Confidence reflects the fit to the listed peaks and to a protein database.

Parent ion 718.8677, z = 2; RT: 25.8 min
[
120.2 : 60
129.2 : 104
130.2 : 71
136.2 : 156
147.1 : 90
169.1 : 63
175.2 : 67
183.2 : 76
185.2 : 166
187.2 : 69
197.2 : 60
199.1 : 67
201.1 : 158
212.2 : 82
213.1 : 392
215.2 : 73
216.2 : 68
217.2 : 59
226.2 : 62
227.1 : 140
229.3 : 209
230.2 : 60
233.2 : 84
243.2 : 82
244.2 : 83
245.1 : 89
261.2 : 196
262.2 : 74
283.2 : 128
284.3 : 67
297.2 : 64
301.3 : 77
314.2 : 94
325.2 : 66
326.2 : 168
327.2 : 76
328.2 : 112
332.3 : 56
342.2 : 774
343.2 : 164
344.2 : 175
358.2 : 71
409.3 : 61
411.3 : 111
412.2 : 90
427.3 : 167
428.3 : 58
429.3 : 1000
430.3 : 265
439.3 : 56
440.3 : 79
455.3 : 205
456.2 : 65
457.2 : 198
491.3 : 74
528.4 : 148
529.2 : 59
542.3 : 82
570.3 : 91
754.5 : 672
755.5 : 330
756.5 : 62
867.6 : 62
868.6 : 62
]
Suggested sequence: IDPDEIPEVPANK
Probability: 99%
Other candidates: n/a
Monoisotopic mass: 1435.7195 Da
Mass error: +1.0 ppm
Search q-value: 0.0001
Observed mass: 1435.721 Da
Peaks accounted for:
147.1: y_1 +K
261.2: y_2 +N
332.3: y_3 +A
429.3: y_4 +P
528.4: y_5 +V
754.5: y_7 +PE
867.6: y_8 +I
229.3: b_2 +ID
326.2: b_3 +P
570.3: b_5 +DE
129.2: y_1-H2O
243.2: y_2-H2O
244.2: y_2-NH3
314.2: y_3-H2O
411.3: y_4-H2O
201.1: a_2
542.3: a_5
430.3: y_4 isotope
529.2: y_5 isotope
755.5: y_7 isotope

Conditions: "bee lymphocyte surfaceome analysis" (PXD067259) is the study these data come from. In terms of species, the sample is from Apis mellifera. Recorded for this sample: material: hemocytes; extract: cell-surface tryptic shaving peptides. Digestion enzyme: trypsin. Run on Orbitrap Exploris 240, fragmented with HCD. The fragment scans are low resolution (about ±0.5 m/z).